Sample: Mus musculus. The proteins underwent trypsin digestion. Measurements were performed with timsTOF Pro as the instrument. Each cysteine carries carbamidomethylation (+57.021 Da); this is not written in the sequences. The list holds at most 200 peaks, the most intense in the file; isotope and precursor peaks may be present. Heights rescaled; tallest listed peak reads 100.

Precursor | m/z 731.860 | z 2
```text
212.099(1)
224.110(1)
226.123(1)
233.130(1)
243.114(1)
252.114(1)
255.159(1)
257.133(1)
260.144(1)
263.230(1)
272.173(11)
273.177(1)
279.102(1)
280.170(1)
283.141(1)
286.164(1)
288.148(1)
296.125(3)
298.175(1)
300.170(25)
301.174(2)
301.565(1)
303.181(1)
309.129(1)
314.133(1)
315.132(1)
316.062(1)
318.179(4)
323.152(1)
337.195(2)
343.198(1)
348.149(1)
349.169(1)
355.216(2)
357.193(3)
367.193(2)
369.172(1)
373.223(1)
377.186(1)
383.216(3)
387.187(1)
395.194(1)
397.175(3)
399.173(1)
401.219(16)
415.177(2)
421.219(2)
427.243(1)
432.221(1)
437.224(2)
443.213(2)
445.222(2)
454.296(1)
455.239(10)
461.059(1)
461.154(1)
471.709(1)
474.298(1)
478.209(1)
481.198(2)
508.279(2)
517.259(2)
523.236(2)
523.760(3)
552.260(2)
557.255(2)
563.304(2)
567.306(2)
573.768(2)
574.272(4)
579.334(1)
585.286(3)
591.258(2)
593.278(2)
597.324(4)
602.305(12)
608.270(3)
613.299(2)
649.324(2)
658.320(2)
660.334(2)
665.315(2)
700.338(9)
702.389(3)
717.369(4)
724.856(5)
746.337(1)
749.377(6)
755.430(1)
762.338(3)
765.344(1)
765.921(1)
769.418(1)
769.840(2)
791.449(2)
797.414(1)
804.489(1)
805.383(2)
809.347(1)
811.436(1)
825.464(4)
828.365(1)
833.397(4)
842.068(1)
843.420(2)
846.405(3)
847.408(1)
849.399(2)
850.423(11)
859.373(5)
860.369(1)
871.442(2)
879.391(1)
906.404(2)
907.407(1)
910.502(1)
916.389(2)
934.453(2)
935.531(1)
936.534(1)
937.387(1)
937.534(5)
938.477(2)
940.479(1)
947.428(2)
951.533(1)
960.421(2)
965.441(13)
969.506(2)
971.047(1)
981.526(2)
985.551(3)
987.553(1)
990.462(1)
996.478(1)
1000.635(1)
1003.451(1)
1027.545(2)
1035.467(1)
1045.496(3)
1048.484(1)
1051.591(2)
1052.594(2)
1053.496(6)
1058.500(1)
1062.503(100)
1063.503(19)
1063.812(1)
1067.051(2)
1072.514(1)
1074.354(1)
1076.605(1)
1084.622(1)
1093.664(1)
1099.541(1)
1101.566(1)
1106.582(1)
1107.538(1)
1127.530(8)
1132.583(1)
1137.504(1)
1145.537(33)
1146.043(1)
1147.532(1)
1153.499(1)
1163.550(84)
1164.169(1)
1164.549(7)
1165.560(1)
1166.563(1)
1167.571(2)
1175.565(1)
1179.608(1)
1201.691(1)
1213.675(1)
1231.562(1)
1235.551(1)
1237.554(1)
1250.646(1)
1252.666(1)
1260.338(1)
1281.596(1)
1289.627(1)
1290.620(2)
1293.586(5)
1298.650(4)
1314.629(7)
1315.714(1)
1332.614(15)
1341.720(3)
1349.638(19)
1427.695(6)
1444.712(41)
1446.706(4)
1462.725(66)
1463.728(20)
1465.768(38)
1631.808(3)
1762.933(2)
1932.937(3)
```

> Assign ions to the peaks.
- y3 +NGK, 318.179
- y4 +H, 455.239
- y5 +F, 602.305
- y6 +F, 749.377
- y7 +T, 850.423
- y8 +D, 965.441
- y9 +P, 1062.503
- y10 +T, 1163.550
- y11 +W, 1349.638
- b2 +IW, 300.170
- b3 +T, 401.219
- b5 +PD, 613.299
- b9, 1145.537
- y4-H2O, 437.224
- y5-NH3, 585.286
- y7-NH3, 833.397
- y8-H2O, 947.428
- y9-NH3, 1045.496
- y9-NH3^2+, 523.236
- y10-NH3^2+, 573.768
- y11-NH3, 1332.614
- b3-H2O, 383.216
- b7-H2O, 843.420
- b8-H2O, 990.462
- b9-H2O, 1127.530
- a2, 272.173
- a3, 373.223
- internal TPD-H2O, 296.125
- internal HNG, 309.129
- internal TPD, 314.133
- internal PDTFF, 608.270
- a2 isotope, 273.177
- b2 isotope, 301.174
- y9 isotope, 1063.503
- y10 isotope, 1164.549
- y10 2nd isotope, 1165.560
- y10 3rd isotope, 1166.563

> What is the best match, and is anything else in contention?
IWTPDTFFHNGK [near certain]

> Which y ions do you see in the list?
y3, y4, y5, y6, y7, y8, y9, y10 and y11.

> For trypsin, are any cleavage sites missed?
No site was missed.

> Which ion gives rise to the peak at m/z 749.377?
That peak, m/z 749.377, is y6: the last 6 residues (FFHNGK), charge 1+.